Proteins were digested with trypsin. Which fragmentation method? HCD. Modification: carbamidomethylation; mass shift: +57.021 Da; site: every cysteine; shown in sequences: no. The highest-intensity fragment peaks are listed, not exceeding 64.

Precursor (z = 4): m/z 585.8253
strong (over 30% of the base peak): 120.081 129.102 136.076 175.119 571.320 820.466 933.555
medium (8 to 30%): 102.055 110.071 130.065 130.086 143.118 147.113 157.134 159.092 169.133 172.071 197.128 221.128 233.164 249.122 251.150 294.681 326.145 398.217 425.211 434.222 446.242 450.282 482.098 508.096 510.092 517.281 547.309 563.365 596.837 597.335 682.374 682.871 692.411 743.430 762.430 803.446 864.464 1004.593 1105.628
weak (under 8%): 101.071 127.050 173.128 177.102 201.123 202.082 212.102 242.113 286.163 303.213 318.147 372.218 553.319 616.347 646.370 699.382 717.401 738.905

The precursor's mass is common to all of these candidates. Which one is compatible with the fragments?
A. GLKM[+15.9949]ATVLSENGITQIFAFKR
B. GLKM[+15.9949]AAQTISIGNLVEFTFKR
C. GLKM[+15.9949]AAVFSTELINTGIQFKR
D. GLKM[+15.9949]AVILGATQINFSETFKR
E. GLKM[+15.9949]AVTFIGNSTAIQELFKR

GLKM[+15.9949]AVTFIGNSTAIQELFKR, candidate E.

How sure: high, 99%
Identified fragments:
ion	m/z
imm(F)	120.081
y6	820.466
y1	175.119
y7	933.555
y8	1004.593
internal TF-CO	221.128
y5	692.411
a2	143.118
y4	563.365
y3	450.282
y12(2+)+i	682.871
internal TF	249.122
b8	864.464
y10(2+)+i	597.335
y9	1105.628
y12(2+)	682.374
y6-NH3	803.446
b5	517.281
imm(E)	102.055
b4	446.242
internal GN	172.071
y10(2+)	596.837
imm(Q)	101.071
y2	303.213
b7	717.401
internal VT	201.123
b6	616.347
internal M[+15.9949]AV	318.147
internal NS	202.082
b7-H2O	699.382
y9(2+)	553.319
y13(2+)	738.905
internal VT-CO	173.128